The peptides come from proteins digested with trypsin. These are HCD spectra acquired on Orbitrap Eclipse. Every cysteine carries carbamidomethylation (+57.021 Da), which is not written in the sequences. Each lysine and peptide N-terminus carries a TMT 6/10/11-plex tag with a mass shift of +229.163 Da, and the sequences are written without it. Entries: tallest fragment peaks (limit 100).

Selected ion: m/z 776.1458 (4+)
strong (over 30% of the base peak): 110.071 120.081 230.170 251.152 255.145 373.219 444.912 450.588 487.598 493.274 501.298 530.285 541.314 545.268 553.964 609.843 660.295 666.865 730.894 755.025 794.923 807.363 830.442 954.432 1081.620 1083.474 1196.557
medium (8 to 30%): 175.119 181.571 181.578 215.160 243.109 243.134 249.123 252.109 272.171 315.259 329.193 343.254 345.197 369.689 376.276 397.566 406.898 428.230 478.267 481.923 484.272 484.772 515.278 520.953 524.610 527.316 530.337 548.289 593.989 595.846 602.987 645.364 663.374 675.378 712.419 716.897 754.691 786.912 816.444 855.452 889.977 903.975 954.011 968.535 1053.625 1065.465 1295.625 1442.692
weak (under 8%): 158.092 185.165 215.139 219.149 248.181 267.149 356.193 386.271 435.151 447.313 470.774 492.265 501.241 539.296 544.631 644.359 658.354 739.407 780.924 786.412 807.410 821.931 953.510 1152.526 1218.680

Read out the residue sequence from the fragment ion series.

Precursor: m/z 776.1458; charge: 4+; neutral mass: 3100.554 Da.

y ladder, read from the C-terminal end, beginning with water plus a proton (19.018):
y1 175.119: +156.101 = R
y2 272.171: +97.052 = P
y3 373.219: +101.048 = T
y5 545.268: +172.049 = a gap that fits D + G (order open)
y6 660.295: +115.027 = D
y7 807.363: +147.068 = F
y8 954.432: +147.069 = F
y9 1083.474: +129.042 = E
y10 1196.557: +113.083 = L/I
y11 1295.625: +99.068 = V
y12 1442.692: +147.067 = F
Interval from the last y ion to the full peptide (MH+): 1658.87 = a gap (residues unknown)

b ladder (N-terminus first), start = proton (1.007):
b1 386.271: +385.264 = R with the terminal +229.16
b2 501.298: +115.027 = D
b? 855.452: +354.154 = a gap (residues unknown)
b? 968.535: +113.083 = L/I
b? 1081.620: +113.085 = L/I
b? 1218.680: +137.060 = H

Joining the ladders at b 1218.680 and y 1442.692: 441.20 = a gap (residues unknown)

Result: RD<354.154>LLH<441.20>FVLEFFD<172.049>TPR, incomplete where a mass is shown. Any L could be I.

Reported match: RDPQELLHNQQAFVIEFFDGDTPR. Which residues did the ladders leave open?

354.154 = PQE (calculated 354.154)
441.20 = NQQA (calculated 441.197)
172.049 = GD (calculated 172.048)
Calculated mass 3100.557 Da; observed 3100.554 Da.

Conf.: 0.99
Assigned peaks:
ion	m/z
y5	545.268
b10^3	487.598
F immonium	120.081
b11^3	530.285
b7^2	541.314
y3	373.219
b12^3	553.964
b9^2	666.865
H immonium	110.071
whole tag	230.170
b8^2	609.843
y9	1083.474
b9^3	444.912
y10	1196.557
y8	954.432
b10^2	730.894
y7	807.363
b7	1081.620
y6	660.295
b11^2	794.923
b12^2	830.442
b2^2	251.152
y2-NH3	255.145
internal ELLH	493.274
b2	501.298
y1	175.119
b13^2	903.975
b6^2	484.772
y2	272.171
b5^2	428.230
a7	1053.625
y11	1295.625
b8^3	406.898
b14^2 13C	954.011
b5	855.452
b6	968.535
internal EL	243.134
b2-NH3	484.272
y9-H2O	1065.465
internal HN	252.109
y12	1442.692
b11-NH3^2 13C	786.912
internal NQ	243.109
b13^3	602.987
b14^2	953.510
b12-NH3^2	821.931
b1	386.271
b11-NH3^2	786.412
y3-NH3	356.193
b8	1218.680
y1-NH3	158.092
b9-NH3^2	658.354
internal FDGD	435.151
internal EL-CO	215.139